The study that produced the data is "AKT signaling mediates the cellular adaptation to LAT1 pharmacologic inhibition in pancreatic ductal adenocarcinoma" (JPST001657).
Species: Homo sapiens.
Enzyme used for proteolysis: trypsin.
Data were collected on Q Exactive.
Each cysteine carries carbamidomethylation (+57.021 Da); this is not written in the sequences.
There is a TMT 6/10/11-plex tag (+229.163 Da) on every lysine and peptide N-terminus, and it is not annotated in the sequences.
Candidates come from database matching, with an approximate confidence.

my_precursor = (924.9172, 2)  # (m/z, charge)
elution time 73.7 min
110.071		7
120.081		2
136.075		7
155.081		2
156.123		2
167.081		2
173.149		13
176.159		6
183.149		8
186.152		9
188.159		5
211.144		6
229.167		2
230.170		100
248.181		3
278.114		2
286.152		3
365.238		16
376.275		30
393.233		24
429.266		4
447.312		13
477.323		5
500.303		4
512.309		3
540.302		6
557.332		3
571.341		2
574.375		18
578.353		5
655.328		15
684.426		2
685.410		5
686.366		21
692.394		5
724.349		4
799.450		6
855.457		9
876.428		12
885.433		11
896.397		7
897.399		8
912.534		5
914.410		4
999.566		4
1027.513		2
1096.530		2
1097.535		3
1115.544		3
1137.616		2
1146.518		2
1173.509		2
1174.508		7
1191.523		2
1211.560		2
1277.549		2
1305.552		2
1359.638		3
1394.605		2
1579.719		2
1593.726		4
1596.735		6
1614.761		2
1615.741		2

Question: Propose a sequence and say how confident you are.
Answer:
1) YFDS(+79.97)GDYNMAK - firm, 99%

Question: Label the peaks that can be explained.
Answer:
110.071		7 unknown
120.081		2 Imm-F
136.075		7 Imm-Y
155.081		2 unknown
156.123		2 unknown
167.081		2 unknown
173.149		13 unknown
176.159		6 unknown
183.149		8 unknown
186.152		9 unknown
188.159		5 unknown
211.144		6 unknown
229.167		2 unknown
230.170		100 cleaved tag
248.181		3 unknown
278.114		2 unknown
286.152		3 unknown
365.238		16 a1
376.275		30 y1
393.233		24 b1
429.266		4 unknown
447.312		13 y2
477.323		5 unknown
500.303		4 unknown
512.309		3 a2
540.302		6 b2
557.332		3 unknown
571.341		2 unknown
574.375		18 unknown
578.353		5 y3
655.328		15 b3
684.426		2 unknown
685.410		5 unknown
686.366		21 unknown
692.394		5 y4
724.349		4 b4-98
799.450		6 unknown
855.457		9 y5
876.428		12 unknown
885.433		11 unknown
896.397		7 b6-98
897.399		8 b6-98 iso1
912.534		5 unknown
914.410		4 unknown
999.566		4 unknown
1027.513		2 y7
1096.530		2 y8-98
1097.535		3 unknown
1115.544		3 unknown
1137.616		2 unknown
1146.518		2 unknown
1173.509		2 b8-98
1174.508		7 unknown
1191.523		2 unknown
1211.560		2 y9-98
1277.549		2 unknown
1305.552		2 unknown
1359.638		3 unknown
1394.605		2 unknown
1579.719		2 unknown
1593.726		4 unknown
1596.735		6 unknown
1614.761		2 unknown
1615.741		2 unknown